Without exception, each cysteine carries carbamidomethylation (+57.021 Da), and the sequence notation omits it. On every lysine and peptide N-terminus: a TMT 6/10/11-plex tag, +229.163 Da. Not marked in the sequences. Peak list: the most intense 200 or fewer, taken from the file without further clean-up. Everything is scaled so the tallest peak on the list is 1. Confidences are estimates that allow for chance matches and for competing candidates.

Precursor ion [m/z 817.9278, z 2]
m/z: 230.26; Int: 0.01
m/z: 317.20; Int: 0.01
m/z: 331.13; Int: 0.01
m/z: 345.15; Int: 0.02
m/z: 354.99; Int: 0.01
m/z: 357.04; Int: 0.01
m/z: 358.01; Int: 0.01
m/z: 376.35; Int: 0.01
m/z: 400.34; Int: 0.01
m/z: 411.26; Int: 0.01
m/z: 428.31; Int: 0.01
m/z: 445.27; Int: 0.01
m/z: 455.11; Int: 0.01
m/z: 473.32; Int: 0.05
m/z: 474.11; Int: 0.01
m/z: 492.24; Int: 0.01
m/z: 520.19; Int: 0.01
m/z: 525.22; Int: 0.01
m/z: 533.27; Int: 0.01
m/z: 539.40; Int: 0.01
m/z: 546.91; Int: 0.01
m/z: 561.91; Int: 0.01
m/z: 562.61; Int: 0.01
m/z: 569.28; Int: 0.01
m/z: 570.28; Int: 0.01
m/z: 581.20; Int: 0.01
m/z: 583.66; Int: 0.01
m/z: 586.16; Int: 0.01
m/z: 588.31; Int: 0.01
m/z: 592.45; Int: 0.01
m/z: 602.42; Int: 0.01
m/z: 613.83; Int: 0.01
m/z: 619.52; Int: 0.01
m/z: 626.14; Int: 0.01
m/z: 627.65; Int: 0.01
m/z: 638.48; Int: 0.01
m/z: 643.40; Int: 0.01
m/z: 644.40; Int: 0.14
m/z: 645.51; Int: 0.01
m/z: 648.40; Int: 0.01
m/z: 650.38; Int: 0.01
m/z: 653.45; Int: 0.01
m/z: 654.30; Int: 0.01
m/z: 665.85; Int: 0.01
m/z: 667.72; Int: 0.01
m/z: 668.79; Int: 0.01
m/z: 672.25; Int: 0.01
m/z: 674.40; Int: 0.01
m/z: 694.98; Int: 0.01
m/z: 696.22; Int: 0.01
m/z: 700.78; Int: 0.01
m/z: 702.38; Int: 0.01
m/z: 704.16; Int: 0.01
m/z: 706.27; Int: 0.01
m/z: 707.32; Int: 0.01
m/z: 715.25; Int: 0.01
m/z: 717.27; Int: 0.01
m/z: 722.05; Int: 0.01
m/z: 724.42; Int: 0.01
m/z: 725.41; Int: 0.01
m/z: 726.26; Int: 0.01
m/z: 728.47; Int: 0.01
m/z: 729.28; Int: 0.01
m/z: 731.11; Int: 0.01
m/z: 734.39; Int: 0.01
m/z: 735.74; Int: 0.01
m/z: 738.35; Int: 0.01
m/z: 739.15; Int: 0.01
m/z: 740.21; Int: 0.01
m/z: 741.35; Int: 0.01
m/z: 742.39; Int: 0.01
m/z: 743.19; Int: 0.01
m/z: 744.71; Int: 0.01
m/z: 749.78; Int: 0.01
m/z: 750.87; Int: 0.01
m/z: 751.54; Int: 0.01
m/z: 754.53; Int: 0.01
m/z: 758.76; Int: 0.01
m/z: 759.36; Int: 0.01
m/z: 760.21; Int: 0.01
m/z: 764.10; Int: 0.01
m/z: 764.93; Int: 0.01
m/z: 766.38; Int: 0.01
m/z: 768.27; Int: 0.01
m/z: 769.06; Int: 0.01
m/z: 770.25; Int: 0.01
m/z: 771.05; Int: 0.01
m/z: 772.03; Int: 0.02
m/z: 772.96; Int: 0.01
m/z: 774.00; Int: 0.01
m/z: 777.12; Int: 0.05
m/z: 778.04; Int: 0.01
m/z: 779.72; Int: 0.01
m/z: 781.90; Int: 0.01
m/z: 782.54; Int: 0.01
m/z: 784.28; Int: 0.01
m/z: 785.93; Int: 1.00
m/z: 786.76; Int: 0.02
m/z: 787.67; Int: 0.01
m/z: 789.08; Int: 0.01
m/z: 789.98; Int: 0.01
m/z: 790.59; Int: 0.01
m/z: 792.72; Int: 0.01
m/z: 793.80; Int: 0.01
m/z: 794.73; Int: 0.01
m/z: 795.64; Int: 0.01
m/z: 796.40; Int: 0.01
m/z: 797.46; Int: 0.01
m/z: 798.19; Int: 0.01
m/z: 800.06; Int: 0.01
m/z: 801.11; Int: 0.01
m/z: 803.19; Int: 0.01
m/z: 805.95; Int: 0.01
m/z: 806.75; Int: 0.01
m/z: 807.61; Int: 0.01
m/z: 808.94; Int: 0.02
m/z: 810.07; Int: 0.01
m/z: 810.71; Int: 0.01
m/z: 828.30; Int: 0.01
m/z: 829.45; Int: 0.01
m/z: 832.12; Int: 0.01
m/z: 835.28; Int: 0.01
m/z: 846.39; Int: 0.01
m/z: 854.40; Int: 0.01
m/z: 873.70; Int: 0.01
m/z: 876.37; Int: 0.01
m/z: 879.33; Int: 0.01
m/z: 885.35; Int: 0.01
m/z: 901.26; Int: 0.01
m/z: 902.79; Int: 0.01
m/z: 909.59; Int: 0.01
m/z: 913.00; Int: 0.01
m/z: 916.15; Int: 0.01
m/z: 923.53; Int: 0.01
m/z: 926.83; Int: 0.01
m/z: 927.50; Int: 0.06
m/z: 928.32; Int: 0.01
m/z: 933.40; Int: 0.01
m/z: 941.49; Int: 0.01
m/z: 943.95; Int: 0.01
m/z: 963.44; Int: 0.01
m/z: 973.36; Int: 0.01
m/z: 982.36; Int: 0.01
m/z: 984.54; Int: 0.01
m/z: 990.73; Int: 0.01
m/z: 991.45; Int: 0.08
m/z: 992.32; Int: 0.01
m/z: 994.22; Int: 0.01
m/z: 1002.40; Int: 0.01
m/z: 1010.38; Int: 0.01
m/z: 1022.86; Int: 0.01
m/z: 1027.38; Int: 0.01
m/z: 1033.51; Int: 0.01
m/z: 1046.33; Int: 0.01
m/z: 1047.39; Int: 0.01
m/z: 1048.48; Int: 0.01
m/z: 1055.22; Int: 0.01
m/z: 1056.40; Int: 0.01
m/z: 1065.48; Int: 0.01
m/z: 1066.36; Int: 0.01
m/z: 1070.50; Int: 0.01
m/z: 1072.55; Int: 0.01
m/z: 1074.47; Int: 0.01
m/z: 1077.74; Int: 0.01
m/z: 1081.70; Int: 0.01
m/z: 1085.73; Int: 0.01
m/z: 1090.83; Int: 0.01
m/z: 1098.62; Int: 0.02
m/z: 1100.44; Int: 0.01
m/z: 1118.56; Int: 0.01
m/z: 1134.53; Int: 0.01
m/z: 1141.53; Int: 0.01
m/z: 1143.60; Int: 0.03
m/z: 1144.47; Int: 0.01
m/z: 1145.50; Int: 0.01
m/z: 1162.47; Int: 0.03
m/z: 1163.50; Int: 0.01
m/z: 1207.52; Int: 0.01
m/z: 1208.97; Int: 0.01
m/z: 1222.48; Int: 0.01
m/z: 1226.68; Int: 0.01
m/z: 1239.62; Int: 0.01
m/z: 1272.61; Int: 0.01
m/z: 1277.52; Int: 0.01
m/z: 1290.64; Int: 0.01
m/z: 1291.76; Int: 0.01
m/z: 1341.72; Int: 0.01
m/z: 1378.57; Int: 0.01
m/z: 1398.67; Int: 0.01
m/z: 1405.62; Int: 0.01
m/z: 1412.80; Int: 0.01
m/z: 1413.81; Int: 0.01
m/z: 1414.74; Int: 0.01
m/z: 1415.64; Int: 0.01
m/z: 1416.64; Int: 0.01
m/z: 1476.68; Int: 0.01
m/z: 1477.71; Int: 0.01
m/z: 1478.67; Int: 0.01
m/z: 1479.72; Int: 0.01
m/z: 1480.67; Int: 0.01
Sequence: DM(ox)PLSSDGNPK
Certainty: near certain, 99%
PTMs: oxidation on M2
Chemical formula: C63[13C]8H117N15[15N]2O24S
Theoretical neutral mass: 1633.8387 Da
Backbone bonds with an ion: 4 of 10
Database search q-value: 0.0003
From protein: Transcription factor 20 (TCF20, Q9UGU0)
Protein positions: 588-598
Precursor neutral mass: 1633.841 Da
Residues the ladder does not order: P3-D7, G8-N9, P10-K11
Fragment annotation: b1 (345.15), y2 (473.32), y4 (644.40), y4 iso1 (645.51), p-H2O^2+ (808.94), b7 (991.45), b7 iso1 (992.32), y9 (1143.60), b9 (1162.47), b9 iso1 (1163.50)

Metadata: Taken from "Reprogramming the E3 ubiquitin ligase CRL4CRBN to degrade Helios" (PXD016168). Organism(s): Homo sapiens. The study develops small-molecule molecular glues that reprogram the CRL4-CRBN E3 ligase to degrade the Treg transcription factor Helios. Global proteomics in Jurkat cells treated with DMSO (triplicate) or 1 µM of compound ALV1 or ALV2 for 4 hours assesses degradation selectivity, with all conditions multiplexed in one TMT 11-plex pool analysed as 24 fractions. Protease used: trypsin. Spectra were recorded on Orbitrap Fusion Lumos using CID fragmentation. MS2 resolution: low (0.5 m/z tolerance).